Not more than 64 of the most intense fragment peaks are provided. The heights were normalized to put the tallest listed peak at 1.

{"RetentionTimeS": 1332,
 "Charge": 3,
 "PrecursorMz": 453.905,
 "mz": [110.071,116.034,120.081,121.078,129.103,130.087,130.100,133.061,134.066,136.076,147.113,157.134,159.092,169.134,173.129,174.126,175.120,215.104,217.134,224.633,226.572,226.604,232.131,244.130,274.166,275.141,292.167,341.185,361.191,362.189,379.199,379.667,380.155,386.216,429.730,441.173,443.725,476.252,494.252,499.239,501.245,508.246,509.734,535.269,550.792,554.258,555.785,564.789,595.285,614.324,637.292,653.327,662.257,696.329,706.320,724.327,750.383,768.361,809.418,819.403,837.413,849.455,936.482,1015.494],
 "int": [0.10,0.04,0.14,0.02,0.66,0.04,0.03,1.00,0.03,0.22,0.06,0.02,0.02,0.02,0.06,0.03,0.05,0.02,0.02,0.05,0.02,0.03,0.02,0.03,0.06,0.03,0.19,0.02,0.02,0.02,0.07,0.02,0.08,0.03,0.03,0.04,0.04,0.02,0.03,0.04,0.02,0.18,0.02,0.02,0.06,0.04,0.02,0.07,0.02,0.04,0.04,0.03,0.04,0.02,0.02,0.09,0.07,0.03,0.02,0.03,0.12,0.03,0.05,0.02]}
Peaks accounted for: y1 (133.061) | imm(Y) (136.076) | b2 (292.167) | b9++ (508.246) | imm(H) (110.071) | b3 (379.199) | b10++ (564.789) | internal-PVSSHE (637.292) | b8++ (443.725) | b11++ (614.324) | internal-SSHE (441.173) | b9-H2O++ (499.239) | y1-NH3 (116.034) | y1 13C (134.066) | b2-NH3 (275.141) | y7-NH3 (768.361) | y2 (232.131) | b10-H2O++ (555.785) | b9 (1015.494) | y2-NH3 (215.104) | b3-H2O (361.191) | b4 (476.252)
Hits:
* YKSPVSSHELVN (99%)
Mods: none | Calculated mass: 1358.6830 Da | Bonds covered: 7 of 11 | Source protein: NAD(P)H-quinone oxidoreductase subunit K, chloroplastic (ndhK, P56756) | Protein's organism: Arabidopsis thaliana | Observed mass: 1358.693 Da | Residues the ladder does not order: Y1-K2, V5-H8

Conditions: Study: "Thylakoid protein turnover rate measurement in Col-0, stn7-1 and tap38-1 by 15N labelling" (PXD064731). Biological source: Arabidopsis thaliana. Protein digestion was performed with trypsin. Instrument: Orbitrap Exploris 240 (fragmentation by HCD).